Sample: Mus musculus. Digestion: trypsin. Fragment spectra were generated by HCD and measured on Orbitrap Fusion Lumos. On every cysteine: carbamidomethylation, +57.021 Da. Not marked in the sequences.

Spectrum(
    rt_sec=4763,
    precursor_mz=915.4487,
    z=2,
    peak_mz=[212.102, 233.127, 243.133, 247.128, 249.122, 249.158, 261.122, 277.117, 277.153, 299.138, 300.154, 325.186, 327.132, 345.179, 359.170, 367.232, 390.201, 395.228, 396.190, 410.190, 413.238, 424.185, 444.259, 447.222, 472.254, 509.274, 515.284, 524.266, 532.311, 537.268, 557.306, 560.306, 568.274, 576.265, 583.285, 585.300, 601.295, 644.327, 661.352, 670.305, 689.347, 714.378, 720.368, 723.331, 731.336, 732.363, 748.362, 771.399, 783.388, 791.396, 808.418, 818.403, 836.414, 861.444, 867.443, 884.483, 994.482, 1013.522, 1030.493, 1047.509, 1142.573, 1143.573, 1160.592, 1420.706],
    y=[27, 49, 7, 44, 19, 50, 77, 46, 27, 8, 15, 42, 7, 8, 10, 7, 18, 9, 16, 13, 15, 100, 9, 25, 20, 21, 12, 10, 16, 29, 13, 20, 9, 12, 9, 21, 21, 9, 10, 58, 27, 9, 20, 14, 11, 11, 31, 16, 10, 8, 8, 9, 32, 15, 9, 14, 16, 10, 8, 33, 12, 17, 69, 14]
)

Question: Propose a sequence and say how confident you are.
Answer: FELGLEFPNLPYYID (99%)

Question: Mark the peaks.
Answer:
  247.128 y2
  410.190 y3
  670.305 y5
  783.388 y6
  994.482 y8
  277.117 b2
  390.201 b3
  447.222 b4
  560.306 b5
  689.347 b6
  836.414 b7
  1047.509 b9
  1160.592 b10
  1420.706 b12
  818.403 b7-H2O
  1142.573 b10-H2O
  1143.573 b10-NH3
  249.122 a2
  532.311 a5
  661.352 a6
  808.418 a7
  300.154 internal ELG
  325.186 internal PNL
  359.170 internal FPN
  413.238 internal ELGL
  424.185 internal PYY
  472.254 internal FPNL
  537.268 internal LPYY
  585.300 internal PNLPY
  748.362 internal PNLPYY

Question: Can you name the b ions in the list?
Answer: b2, b3, b4, b5, b6, b7, b9, b10 and b12.